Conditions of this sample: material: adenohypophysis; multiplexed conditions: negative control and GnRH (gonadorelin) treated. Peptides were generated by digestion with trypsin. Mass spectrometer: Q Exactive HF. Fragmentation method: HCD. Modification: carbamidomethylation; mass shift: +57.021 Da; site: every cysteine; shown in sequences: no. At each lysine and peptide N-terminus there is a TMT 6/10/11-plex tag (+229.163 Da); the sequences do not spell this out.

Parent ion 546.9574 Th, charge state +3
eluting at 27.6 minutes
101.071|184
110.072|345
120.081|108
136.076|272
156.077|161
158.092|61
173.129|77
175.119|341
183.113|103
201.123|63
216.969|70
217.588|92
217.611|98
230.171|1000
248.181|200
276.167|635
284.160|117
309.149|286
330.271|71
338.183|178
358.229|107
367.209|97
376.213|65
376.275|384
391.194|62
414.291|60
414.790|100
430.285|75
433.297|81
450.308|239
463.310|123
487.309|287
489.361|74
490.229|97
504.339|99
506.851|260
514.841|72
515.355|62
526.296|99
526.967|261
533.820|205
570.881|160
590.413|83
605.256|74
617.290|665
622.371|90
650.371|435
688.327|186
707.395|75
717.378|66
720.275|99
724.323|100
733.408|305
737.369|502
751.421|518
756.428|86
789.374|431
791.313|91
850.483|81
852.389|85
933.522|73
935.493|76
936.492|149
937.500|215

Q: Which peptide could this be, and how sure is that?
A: TVGYTVTAPEDTR, probability 0.99

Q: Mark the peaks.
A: whole tag (230.171); y_5 (617.290); y_2 (276.167); b_5 (751.421); b_4 (650.371); y_7 (789.374); y_1 (175.119); b_5-H2O (733.408); b_3 (487.309); y_5++ (309.149); immonium Y (136.076); y_6 (688.327); b_6 (850.483); b_2 (430.285); b_7-H2O (933.522); y_3 (391.194); y_1-NH3 (158.092)
Probable second peptide in the scan: KIQALQQQADDAEDR, 4+, precursor 547.55. Ions: y_4 (490.229); y_5 (605.256); y_6 (720.275); y_7 (791.313)